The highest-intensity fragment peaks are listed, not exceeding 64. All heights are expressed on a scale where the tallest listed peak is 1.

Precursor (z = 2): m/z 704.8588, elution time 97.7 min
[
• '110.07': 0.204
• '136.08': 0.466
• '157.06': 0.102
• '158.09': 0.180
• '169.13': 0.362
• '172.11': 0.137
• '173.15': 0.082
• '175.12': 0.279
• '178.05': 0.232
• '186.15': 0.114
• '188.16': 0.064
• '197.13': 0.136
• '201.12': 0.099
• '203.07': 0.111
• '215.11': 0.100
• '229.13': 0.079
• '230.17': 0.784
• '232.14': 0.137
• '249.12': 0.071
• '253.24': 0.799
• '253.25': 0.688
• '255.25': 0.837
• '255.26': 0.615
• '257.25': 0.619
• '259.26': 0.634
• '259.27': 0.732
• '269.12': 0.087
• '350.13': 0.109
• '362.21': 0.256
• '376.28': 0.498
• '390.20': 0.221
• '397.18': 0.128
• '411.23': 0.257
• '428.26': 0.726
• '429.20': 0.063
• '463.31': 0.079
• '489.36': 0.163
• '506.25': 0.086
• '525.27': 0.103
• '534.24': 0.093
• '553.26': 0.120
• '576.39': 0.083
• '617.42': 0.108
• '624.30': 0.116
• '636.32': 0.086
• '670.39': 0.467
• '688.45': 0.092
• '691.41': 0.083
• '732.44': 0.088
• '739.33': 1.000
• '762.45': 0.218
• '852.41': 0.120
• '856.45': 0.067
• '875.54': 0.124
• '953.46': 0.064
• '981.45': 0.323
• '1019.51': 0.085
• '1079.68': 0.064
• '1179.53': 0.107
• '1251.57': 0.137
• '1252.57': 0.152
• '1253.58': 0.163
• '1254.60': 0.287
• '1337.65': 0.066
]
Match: (tmt)-C(cam)YADLEPVGR
Estimated probability: 0.99
Elemental formula: C58[13C]4H98N15[15N]O19S; Theoretical neutral mass: 1407.7019 Da; Share of listed intensity explained: 38%; Cleavages seen: 8 of 9; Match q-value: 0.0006; Organism: Mytilus galloprovincialis; Neutral mass: 1407.703 Da; Order not fixed by the main ion series: P7-V8
Peak labels:
175.12: y1
232.14: y2
428.26: y4
670.39: y6
856.45: y8
1019.51: y9
390.20: b1
553.26: b2
624.30: b3
739.33: b4
852.41: b5
981.45: b6
158.09: y1-NH3
215.11: y2-NH3
411.23: y4-NH3
362.21: a1
525.27: a2
953.46: a6
350.13: internal YAD
429.20: internal ADLE
136.08: Y immonium
230.17: cleaved tag

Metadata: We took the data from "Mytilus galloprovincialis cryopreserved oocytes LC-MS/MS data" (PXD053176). The sample under study is from Mytilus galloprovincialis. Recorded for this sample: material: oocytes; multiplexed conditions: seawater control, DMSO 1.5 M, ethylene glycol 1.5 M, each cryoprotectant with flash freezing or monitored slow freezing; fraction: 2. The peptides come from proteins digested with trypsin. Spectrometer: LTQ Orbitrap Elite.